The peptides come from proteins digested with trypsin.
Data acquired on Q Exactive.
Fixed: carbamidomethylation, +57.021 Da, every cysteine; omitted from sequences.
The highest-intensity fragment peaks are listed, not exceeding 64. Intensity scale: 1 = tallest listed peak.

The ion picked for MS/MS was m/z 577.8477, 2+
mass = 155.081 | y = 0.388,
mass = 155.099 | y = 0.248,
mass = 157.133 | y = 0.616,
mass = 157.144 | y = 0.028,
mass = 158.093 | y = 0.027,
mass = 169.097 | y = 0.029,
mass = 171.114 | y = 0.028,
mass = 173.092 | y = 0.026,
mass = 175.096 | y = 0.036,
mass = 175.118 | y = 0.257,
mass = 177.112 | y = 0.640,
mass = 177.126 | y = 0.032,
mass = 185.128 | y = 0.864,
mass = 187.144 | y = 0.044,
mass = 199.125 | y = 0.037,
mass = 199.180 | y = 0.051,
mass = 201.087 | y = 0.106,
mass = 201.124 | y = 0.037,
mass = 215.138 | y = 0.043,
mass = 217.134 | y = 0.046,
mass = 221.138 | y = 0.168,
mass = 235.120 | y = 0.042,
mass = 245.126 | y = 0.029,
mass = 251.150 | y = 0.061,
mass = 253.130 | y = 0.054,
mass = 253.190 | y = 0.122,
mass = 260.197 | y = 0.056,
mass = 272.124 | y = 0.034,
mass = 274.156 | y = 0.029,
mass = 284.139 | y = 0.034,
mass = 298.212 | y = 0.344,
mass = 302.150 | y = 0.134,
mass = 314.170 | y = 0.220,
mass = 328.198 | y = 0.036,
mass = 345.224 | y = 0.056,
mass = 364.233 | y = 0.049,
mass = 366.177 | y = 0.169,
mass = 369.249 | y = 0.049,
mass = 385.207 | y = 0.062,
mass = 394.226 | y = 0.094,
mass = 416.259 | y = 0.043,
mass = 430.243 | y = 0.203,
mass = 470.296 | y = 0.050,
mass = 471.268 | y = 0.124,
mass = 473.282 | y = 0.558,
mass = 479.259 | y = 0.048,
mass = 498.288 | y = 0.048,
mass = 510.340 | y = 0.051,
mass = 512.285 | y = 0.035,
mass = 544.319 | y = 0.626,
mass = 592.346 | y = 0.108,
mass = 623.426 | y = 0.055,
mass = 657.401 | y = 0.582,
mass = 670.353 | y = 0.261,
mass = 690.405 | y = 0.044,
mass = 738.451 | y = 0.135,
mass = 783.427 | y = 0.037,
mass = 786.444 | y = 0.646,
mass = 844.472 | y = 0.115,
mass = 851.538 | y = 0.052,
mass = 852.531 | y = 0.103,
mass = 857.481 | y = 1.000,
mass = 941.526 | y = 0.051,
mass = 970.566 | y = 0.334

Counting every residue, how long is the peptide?
12 amino acid residues.

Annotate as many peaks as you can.
175.118	y_1 +R
345.224	y_3 +GL
416.259	y_4 +A
473.282	y_5 +G
544.319	y_6 +A
657.401	y_7 +L
786.444	y_8 +E
857.481	y_9 +A
970.566	y_10 +L
185.128	b_2 +AL
298.212	b_3 +L
369.249	b_4 +A
498.288	b_5 +E
158.093	y_1-NH3
328.198	y_3-NH3
157.133	a_2
470.296	a_5
171.114	internal-GL
173.092	internal-AE-CO
201.087	internal-AE
314.170	internal-LAE
385.207	internal-AELA

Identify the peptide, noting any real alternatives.
ALLAELAGAGLR - high, 99%

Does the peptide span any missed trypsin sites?
No.